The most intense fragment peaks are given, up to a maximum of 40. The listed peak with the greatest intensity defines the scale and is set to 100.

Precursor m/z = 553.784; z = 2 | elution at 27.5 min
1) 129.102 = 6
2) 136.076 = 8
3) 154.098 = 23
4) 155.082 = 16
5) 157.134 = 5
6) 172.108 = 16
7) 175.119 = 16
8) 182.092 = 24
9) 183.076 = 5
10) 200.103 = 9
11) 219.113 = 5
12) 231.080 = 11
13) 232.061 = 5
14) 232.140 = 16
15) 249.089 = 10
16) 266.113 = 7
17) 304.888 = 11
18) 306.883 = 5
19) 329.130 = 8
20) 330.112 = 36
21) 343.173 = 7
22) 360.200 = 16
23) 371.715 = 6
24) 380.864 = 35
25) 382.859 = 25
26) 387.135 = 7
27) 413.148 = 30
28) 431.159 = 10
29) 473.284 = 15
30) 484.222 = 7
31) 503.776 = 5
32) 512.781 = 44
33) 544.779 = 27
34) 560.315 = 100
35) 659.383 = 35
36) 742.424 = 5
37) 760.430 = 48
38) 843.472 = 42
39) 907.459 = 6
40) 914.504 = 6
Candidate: QAM(ox)TVSLQGR
Estimated confidence: near certain
Modified residues: oxidation on M3
Chemical formula: C44H79N15O16S
Monoisotopic mass: 1105.5550 Da
Bond coverage: 8 of 9
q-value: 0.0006
Protein match: Dynein heavy chain, cytoplasmic (PTSG_05192, F2UAS2)
Protein positions: 1928-1937
Protein's organism: Salpingoeca rosetta
Observed mass: 1105.553 Da
Stretches of unproven order: Q1-A2
Peak identities: 175.119 is y1 | 232.140 is y2 | 360.200 is y3 | 473.284 is y4 | 560.315 is y5 | 659.383 is y6 | 760.430 is y7 | 907.459 is y8 | 200.103 is b2 | 343.173 is y3-17 | 742.424 is y7-18 | 371.715 is y7-18^2 | 843.472 is y8-64 | 914.504 is y9-64 | 182.092 is b2-18 | 183.076 is b2-17 | 329.130 is b3-18 | 330.112 is b3-17 | 431.159 is b4-17 | 172.108 is a2 | 544.779 is precursor-18^2 | 231.080 is internal M(ox)T-18 | 249.089 is internal M(ox)T

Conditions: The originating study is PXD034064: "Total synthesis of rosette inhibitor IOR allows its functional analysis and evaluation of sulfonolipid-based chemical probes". Enzyme: trypsin.